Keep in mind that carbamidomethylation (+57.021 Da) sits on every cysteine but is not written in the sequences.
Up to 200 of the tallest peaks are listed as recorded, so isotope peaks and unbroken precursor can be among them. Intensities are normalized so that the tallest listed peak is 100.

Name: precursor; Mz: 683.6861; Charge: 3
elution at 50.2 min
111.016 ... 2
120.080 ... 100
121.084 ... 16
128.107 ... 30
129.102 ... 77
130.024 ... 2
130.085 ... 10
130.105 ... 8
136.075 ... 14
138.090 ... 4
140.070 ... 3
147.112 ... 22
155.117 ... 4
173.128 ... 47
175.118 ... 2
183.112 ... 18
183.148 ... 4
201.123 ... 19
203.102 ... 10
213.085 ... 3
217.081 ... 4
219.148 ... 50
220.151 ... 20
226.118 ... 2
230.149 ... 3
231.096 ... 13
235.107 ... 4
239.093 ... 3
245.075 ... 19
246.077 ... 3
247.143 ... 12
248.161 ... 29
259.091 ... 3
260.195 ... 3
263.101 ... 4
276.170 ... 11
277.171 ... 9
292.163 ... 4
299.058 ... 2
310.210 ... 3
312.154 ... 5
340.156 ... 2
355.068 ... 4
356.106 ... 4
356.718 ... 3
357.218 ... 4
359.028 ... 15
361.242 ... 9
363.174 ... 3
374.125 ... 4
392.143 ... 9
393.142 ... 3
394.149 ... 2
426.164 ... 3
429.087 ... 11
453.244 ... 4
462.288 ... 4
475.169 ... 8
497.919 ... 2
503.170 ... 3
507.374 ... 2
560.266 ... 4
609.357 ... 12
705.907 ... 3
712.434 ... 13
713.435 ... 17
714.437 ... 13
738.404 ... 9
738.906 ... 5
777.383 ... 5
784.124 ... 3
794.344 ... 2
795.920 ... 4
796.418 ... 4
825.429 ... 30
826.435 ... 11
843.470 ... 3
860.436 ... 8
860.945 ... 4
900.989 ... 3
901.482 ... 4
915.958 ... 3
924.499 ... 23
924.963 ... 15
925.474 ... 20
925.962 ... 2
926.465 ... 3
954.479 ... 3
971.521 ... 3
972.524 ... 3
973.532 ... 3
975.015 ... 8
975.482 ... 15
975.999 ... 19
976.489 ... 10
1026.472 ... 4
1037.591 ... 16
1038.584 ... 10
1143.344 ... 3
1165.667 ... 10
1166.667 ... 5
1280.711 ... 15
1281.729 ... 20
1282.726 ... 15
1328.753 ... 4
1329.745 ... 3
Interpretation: VTEEDFYKLVSEFTITK, 0.99
Mods: none; Formula: C95H145N19O31; Precursor mass error: +0.5 ppm; Matched intensity: 58%; Bond coverage: 15 of 16; Source protein: Bile salt-activated lipase (CEL, P19835); Residues: 359-375; Order not fixed by the main ion series: D5-F6
Peak identities:
120.08,imm. F
121.08,imm. F isotope
129.10,y1-H2O
130.09,y1-NH3
130.11,y1-H2O isotope
136.08,imm. Y
147.11,y1
173.13,a2
183.11,b2-H2O
201.12,b2
203.10,int. TE-CO
213.09,int. TE-H2O
217.08,int. SE
230.15,y2-H2O
231.10,int. TE
235.11,int. DF-CO
245.08,int. ED
246.08,int. ED isotope
248.16,y2
259.09,int. EE
263.10,int. DF
292.16,int. YK
312.15,b3-H2O
361.24,y3
392.14,int. EDF
393.14,int. EDF isotope
426.16,int. DFY
462.29,y4
609.36,y5
738.40,y6
795.92,y13++
796.42,y13++ isotope
825.43,y7
826.44,y7 isotope
860.44,y14++
860.95,y14++ isotope
915.96,y15-H2O++
924.50,y8
924.96,y15++
975.48,y16++
1037.59,y9
1165.67,y10
1166.67,y10 isotope
1328.75,y11
1329.75,y11 isotope

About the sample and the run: Source organism: Homo sapiens. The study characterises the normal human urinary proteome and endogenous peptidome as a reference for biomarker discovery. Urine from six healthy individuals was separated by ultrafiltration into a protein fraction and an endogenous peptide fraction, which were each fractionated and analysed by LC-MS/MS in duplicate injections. Sample details: material: urine; clinical group: healthy; extract: protein fraction (ultrafiltration retentate, digested); fraction: fraction 6; method: LC-MS/MS, Q Exactive. Frag. method: HCD.